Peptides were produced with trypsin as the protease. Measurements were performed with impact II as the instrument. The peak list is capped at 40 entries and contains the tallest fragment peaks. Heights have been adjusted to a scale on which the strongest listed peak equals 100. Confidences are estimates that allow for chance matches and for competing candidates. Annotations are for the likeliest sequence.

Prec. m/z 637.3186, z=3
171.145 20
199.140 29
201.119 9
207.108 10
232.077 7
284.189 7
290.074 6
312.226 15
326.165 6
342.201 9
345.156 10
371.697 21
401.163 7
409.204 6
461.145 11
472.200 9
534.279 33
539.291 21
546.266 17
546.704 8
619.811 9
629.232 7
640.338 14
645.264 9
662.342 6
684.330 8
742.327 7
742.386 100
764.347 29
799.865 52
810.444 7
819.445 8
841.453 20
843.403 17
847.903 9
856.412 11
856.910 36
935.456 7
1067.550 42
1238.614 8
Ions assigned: y3 = 409.204, y4 = 546.266, y6 = 742.386, y6^2 = 371.697, y7 = 841.453, y9 = 1067.550, y9^2 = 534.279, y11 = 1238.614, y11^2 = 619.811, y12^2 = 684.330, y13^2 = 764.347, y14^2 = 799.865, y15^2 = 856.412, b3 = 312.226, b8 = 843.403, int(IAC(cam)) = 345.156, int(C(cam)EGN) = 461.145
Best candidate: VVIAC(cam)EGNPEVPVHFDK (prob. 0.99)
PTMs: carbamidomethylation on C5 | Calculated mass: 1908.9404 Da | Mass error: -3.4 ppm | Share of listed intensity explained: 61% | Backbone bonds with an ion: 10 of 16 | Precursor neutral mass: 1908.934 Da